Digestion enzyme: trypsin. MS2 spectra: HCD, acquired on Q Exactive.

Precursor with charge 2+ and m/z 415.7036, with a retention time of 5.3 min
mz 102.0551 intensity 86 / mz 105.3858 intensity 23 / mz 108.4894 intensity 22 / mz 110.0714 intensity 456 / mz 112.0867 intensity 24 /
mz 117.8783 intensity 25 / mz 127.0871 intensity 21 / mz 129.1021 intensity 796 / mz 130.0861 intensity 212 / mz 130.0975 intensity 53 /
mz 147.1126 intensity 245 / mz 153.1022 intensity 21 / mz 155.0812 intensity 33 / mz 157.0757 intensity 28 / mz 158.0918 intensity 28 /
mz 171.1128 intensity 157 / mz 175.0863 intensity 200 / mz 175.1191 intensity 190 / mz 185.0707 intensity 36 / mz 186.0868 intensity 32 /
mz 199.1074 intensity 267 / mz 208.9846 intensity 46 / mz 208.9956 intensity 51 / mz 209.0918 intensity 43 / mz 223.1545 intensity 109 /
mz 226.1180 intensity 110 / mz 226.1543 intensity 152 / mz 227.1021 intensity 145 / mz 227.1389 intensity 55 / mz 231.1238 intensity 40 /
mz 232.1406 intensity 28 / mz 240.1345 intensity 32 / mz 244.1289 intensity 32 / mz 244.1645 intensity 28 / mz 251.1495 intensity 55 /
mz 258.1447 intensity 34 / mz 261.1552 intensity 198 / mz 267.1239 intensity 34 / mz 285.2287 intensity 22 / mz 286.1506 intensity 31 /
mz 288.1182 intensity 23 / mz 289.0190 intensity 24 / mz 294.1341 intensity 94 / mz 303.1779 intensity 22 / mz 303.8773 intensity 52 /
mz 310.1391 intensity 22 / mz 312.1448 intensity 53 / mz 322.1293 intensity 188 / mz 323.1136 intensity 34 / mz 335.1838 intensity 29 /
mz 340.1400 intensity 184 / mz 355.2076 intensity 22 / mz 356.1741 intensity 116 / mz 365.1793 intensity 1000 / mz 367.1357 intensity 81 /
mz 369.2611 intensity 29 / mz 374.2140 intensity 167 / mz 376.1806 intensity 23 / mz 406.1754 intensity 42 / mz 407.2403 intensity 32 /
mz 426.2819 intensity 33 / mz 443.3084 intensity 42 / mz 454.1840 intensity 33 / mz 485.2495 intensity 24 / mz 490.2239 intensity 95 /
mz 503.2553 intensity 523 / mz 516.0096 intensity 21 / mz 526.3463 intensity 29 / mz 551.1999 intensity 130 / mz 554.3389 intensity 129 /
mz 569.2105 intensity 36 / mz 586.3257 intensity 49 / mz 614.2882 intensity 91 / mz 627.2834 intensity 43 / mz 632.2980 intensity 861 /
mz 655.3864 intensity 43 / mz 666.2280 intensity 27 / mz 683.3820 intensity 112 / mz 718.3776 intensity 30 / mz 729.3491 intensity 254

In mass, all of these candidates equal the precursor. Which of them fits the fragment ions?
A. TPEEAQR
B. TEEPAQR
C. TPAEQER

The answer is TPEEAQR, option A. The number of matched b and y ions is 8 for A, 5 for B and 5 for C.

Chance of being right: 99%
What each peak is: 365.18 = y6++; 632.30 = y5; 503.26 = y4; 199.11 = b2; 729.35 = y6; 175.12 = y1; 374.21 = y3; 171.11 = a2; 227.10 = internal-PE; 356.17 = y6-H2O++; 614.29 = y5-H2O; 102.06 = imm(E); 209.09 = internal-PE-H2O; 286.15 = y2-NH3; 158.09 = y1-NH3; 112.09 = imm(R-NH3); 485.25 = y4-H2O; 310.14 = b3-H2O; 303.18 = y2